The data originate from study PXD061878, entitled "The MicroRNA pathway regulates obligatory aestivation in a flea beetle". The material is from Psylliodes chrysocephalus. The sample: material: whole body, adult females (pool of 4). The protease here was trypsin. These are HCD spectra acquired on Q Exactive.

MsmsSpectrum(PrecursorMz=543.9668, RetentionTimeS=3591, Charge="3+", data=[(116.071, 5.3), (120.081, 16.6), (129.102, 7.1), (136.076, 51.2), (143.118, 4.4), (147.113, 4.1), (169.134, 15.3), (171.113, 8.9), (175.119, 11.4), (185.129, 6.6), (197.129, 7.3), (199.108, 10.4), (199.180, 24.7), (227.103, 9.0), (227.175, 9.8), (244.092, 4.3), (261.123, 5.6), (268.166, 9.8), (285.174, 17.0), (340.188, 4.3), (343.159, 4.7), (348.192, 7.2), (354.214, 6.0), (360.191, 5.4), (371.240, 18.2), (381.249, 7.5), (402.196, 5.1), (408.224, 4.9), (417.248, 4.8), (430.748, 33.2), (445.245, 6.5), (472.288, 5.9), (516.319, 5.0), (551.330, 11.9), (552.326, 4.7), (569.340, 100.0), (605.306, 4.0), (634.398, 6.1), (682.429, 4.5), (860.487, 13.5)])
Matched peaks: 175.119 [y1], 371.240 [y3], 472.288 [y4], 285.174 [y5(2+)], 682.429 [y6], 227.175 [b2], 354.214 [y3-NH3], 551.330 [y5-H2O], 199.180 [a2], 169.134 [internal-PV-CO], 171.113 [internal-PT-CO], 197.129 [internal-PV], 199.108 [internal-PT], 244.092 [internal-NE], 343.159 [internal-NEV], 136.076 [Y immonium]
Likeliest peptide: LLNEVDTYIPTPVR (secure, 99%)
Calculated mass: 1628.8774 Da
Precursor error: +0.7 ppm
Matched intensity: 43%
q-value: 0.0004
Protein: Elongation factor Tu (PSYICH_LOCUS1584, A0A9P0G7E2)
Position in protein: 243-256
Measured neutral mass: 1628.879 Da
Order not fixed by the main ion series: N3-Y8, P12-V13